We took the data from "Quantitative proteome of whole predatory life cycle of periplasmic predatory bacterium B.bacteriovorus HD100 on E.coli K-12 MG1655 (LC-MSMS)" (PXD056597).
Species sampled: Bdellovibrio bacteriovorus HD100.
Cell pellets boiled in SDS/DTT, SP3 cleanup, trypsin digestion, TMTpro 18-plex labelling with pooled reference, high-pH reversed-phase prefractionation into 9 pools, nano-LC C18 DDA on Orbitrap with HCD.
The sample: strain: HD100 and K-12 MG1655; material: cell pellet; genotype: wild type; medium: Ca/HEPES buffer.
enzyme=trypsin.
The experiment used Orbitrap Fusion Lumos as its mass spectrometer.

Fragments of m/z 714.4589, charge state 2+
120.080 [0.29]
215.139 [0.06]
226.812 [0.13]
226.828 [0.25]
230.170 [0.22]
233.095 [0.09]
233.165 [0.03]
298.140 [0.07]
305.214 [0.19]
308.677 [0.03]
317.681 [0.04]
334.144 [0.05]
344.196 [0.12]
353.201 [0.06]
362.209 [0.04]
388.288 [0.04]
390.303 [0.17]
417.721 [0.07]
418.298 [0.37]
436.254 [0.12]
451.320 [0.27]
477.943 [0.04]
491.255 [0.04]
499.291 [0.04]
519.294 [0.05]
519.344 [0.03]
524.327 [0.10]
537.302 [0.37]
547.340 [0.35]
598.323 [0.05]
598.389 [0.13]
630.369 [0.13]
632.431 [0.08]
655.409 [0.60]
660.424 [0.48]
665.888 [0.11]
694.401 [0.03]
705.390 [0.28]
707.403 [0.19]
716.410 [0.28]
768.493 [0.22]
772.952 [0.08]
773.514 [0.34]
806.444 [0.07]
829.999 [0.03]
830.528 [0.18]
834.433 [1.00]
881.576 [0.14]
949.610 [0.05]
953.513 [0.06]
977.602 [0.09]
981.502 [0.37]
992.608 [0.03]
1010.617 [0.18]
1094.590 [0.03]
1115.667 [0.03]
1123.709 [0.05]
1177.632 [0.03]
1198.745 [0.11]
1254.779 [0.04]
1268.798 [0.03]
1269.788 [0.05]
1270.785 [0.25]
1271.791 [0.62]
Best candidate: [TMTpro]-IELIGFK[TMTpro], near certain
Elemental formula: C56[13C]14H116N10[15N]4O16 | Theoretical neutral mass: 1426.9045 Da | Mass error: -0.9 ppm | Protein's organism: Bdellovibrio bacteriovorus | Residues whose order the peaks leave open: none
Fragment ions: 120.080 -> immonium F, 305.214 -> cleaved tag, 390.303 -> a1, 418.298 -> b1, 451.320 -> y1, 519.344 -> a2, 547.340 -> b2, 598.389 -> y2, 632.431 -> a3, 655.409 -> y3, 660.424 -> b3, 768.493 -> y4, 773.514 -> b4, 830.528 -> b5, 881.576 -> y5, 977.602 -> b6, 992.608 -> y6-H2O, 1010.617 -> y6